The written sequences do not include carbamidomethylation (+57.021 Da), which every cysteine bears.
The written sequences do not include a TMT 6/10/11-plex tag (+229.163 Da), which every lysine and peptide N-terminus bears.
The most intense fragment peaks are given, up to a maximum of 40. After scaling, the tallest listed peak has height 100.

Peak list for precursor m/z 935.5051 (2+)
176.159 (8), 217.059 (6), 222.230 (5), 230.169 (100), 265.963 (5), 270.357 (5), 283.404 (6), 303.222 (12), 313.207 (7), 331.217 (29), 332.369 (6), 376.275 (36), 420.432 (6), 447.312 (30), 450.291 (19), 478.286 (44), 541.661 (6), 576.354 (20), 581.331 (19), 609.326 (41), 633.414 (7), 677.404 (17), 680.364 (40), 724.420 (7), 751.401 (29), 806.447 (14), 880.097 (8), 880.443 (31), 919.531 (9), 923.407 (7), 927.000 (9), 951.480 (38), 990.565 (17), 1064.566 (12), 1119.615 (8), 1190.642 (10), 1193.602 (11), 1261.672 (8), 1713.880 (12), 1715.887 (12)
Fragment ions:
* 376.28 = y1
* 447.31 = y2
* 576.35 = y3
* 677.40 = y4
* 806.45 = y5
* 919.53 = y6
* 990.57 = y7
* 1119.62 = y8
* 1190.64 = y9
* 1261.67 = y10
* 331.22 = b1
* 478.29 = b2
* 609.33 = b3
* 680.36 = b4
* 751.40 = b5
* 880.44 = b6
* 951.48 = b7
* 1064.57 = b8
* 1193.60 = b9
* 303.22 = a1
* 450.29 = a2
* 581.33 = a3
* 927.00 = parent-NH3++
* 230.17 = whole tag
Plausible peptides:
1) TFMAAEAIETEAK, probability 0.99
Modified residues: only the fixed ones
Monoisotopic mass: 1868.9959 Da
Mass error: -0.2 ppm
Explained intensity: 84%
Bonds covered: 12 of 12
Observed mass: 1868.996 Da
Specificity: one end was not made by the enzyme

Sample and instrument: The peptides come from proteins digested with trypsin. Analysis was carried out on Orbitrap Fusion Lumos.